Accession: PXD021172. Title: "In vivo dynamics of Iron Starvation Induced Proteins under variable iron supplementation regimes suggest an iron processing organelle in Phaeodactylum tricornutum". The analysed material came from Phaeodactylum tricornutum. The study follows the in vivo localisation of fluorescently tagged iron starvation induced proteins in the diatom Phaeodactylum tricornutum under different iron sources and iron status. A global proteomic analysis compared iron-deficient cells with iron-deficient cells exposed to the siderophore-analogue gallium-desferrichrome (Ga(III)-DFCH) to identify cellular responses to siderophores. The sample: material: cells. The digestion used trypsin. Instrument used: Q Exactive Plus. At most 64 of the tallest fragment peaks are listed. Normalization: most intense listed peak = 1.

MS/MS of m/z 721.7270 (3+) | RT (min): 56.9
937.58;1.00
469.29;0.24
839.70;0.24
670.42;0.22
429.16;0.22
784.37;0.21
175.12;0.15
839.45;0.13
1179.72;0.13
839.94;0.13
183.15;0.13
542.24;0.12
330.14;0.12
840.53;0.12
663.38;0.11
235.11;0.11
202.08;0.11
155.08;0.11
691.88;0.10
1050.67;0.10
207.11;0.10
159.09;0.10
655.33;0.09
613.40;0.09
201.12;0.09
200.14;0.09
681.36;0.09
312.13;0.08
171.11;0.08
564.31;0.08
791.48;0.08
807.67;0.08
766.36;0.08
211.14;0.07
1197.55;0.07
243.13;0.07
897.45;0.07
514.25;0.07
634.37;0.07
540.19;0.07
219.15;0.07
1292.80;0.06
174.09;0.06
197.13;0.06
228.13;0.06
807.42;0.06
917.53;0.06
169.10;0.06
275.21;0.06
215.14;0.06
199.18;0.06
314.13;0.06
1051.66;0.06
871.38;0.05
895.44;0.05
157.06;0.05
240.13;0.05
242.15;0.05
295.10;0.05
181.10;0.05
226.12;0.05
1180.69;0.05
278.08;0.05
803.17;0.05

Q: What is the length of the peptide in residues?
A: It has 21 residues.

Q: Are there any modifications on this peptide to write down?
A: The answer is no.

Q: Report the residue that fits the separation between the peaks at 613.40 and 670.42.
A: That is a gap of 57.02, so it matches glycine (G) (residue mass 57.02).

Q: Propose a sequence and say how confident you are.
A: NSQPTDDLLEIPGIGPAAVKK (confidence 0.99)

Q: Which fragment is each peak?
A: {"174.09": "a2", "202.08": "b2", "226.12": "internal GPA", "228.13": "internal GIG", "240.13": "internal PAA", "242.15": "internal AAV", "275.21": "y2", "312.13": "b3-H2O", "314.13": "internal PTD", "330.14": "b3", "429.16": "internal PTDD", "469.29": "y10 2+", "542.24": "internal PTDDL", "613.40": "y6", "655.33": "internal PTDDLL", "670.42": "y7", "840.53": "y9", "871.38": "b8", "917.53": "y18 2+", "937.58": "y10", "1050.67": "y11", "1292.80": "y13"}